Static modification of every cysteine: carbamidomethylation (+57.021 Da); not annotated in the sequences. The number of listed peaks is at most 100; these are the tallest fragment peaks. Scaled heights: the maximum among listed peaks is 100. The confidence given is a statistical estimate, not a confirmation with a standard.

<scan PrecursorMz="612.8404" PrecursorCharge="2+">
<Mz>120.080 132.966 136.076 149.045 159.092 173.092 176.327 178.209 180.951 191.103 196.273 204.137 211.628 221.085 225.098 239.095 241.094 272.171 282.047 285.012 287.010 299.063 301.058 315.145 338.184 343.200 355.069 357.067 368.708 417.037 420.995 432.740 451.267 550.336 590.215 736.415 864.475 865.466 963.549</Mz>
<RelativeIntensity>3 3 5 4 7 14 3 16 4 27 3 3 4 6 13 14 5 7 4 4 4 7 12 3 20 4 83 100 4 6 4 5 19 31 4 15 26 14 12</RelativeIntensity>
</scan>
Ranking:
- SHLIVWQVATA (0.99)
Formula: C57H89N15O15
Mass error: -0.0 ppm
Share of listed intensity explained: 38%
Bond coverage: 8 of 10
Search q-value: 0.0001
Order not fixed by the main ion series: S1-H2, T10-A11
Fragment assignments: immonium W at 159.092; y2-18 at 173.092; y2 at 191.103; b2 at 225.098; b3 at 338.184; y4-18 at 343.200; b6^2+ at 368.708; b7^2+ at 432.740; b4 at 451.267; b5 at 550.336; b6 at 736.415; b7 at 864.475; b8 at 963.549

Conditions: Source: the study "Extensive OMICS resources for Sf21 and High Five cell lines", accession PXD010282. Species in the dataset: Spodoptera frugiperda and Trichoplusia ni. Sample details: strain: High Five; material: cells; extract: tryptic peptides, high pH reversed-phase prefractionated; method: MaxQuant Andromeda peak list, HCD FTMS. Protease: trypsin. Multiply charged fragments may be listed at their singly charged m/z, since the data were charge-deconvoluted.